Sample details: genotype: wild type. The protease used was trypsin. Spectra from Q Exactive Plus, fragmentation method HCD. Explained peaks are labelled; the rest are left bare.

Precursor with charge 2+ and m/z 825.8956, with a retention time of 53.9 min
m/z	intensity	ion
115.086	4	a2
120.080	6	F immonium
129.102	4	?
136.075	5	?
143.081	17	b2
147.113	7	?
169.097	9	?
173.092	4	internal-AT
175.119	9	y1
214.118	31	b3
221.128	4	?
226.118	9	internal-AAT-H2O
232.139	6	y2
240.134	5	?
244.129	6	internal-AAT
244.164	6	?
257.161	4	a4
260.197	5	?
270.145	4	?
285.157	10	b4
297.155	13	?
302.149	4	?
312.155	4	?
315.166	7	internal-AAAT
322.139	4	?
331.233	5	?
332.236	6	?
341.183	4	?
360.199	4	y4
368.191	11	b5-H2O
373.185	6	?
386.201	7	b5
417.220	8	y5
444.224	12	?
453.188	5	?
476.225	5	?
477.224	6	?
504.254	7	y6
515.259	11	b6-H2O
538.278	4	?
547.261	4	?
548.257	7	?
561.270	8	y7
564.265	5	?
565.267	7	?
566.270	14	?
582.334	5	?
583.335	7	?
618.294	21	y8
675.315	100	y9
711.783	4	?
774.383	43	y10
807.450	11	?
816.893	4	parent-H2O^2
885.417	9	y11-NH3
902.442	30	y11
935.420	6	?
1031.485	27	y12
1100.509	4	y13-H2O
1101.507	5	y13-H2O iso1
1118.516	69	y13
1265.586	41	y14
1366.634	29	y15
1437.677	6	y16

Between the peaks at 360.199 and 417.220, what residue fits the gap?
The residue mass of glycine (G) is 57.021, which matches the gap of 57.021.

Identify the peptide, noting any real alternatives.
AAAATFSEQVGGGSGGAGR
ID confidence: 99%

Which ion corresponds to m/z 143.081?
The ion at m/z 143.081 is b2, corresponding to the first 2 residues (AA), charge 1+.